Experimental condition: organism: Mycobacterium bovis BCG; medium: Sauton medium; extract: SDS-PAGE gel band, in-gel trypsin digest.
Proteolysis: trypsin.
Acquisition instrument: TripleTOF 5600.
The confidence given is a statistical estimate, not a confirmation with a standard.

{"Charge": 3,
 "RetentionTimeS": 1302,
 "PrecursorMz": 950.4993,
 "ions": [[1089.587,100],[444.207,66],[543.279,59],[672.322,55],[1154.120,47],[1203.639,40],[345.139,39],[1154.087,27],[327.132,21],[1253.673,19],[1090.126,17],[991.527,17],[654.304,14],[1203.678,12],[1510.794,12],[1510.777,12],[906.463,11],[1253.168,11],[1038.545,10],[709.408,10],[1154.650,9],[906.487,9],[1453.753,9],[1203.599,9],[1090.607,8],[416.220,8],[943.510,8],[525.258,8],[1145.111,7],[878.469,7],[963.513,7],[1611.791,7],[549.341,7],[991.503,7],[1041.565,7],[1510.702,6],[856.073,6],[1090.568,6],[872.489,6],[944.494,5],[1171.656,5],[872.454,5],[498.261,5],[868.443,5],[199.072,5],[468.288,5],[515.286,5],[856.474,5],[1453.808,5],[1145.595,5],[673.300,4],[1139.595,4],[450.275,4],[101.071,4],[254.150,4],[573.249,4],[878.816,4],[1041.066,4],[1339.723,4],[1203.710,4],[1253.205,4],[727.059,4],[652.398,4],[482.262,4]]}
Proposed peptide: DTQVVEPVGITVTGPGEGAVAYGHLQVR (very high)
Modifications: none
Elemental formula: C125H201N35O41
Calculated monoisotopic mass: 2848.4719 Da
Backbone bonds with an ion: 15 of 27
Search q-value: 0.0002
Order not shown by the fragments: D1-T2, G9-I10, V12-T13, P15-V20, H24-R28
Explained peaks: [(652.398, "y(5)"), (709.408, "y(6)"), (872.489, "y(7)"), (943.510, "y(8)"), (1453.753, "y(14)"), (1510.777, "y(15)"), (906.463, "y(18)++"), (991.527, "y(20)++"), (1041.066, "y(21)++"), (1089.587, "y(22)++"), (1154.120, "y(23)++"), (1203.639, "y(24)++"), (1253.168, "y(25)++"), (878.469, "y(26)+++"), (345.139, "b(3)"), (444.207, "b(4)"), (543.279, "b(5)"), (672.322, "b(6)"), (868.443, "b(8)"), (1038.545, "b(10)"), (1139.595, "b(11)"), (1339.723, "b(13)"), (1145.111, "y(23)-H2O++"), (1145.595, "y(23)-NH3++"), (199.072, "b(2)-H2O"), (327.132, "b(3)-H2O"), (525.258, "b(5)-H2O"), (654.304, "b(6)-H2O"), (515.286, "a(5)"), (944.494, "p-H2O+++"), (254.150, "int PVG"), (101.071, "imm Q"), (1041.565, "y(21)++ isotope"), (1253.673, "y(25)++ isotope")]